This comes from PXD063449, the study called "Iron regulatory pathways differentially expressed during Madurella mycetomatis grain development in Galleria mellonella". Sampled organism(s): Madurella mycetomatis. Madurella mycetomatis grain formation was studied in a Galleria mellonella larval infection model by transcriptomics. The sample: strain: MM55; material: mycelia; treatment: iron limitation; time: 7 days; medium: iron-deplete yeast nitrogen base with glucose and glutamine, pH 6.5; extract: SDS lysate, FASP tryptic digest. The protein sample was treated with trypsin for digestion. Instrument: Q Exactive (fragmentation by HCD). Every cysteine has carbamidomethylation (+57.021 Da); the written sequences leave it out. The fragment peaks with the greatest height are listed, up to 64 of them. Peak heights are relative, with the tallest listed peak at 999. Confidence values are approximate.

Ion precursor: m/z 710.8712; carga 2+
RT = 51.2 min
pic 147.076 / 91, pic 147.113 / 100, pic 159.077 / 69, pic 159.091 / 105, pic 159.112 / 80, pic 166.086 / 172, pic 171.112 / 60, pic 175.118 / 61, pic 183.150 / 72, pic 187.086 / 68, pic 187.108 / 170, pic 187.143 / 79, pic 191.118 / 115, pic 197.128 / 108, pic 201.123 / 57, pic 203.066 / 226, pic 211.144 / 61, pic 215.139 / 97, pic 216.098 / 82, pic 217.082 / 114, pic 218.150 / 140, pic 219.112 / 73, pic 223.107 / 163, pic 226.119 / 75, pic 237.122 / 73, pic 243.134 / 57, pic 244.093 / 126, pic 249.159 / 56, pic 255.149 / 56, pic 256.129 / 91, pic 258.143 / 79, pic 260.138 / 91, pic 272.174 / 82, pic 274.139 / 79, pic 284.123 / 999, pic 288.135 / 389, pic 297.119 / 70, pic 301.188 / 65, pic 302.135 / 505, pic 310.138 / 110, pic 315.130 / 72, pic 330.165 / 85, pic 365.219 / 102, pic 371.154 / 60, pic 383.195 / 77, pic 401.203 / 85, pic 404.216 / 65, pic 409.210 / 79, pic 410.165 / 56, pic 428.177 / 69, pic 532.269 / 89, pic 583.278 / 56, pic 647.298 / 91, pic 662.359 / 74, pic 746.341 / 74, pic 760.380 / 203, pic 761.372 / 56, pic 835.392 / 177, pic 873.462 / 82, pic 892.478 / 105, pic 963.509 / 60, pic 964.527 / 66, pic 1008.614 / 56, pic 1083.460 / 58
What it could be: {"FASELLLDQADAK": 0.99}
Modifications: none; Formula: C63H101N15O22; Monoisotopic mass: 1419.7246 Da; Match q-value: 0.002; Protein: glutamate--tRNA ligase (MMYC01_207273, A0A175VZ50); Residues: 475-487; Species: Madurella mycetomatis; Stretches of unproven order: F1-A2, S3-L5, A10-D11
Fragment annotation:
  147.11 y1
  191.12 a2
  201.12 y2-17
  218.15 y2
  219.11 b2
  288.14 b3-18
  404.22 y4
  532.27 y5
  647.30 y6
  760.38 y7
  873.46 y8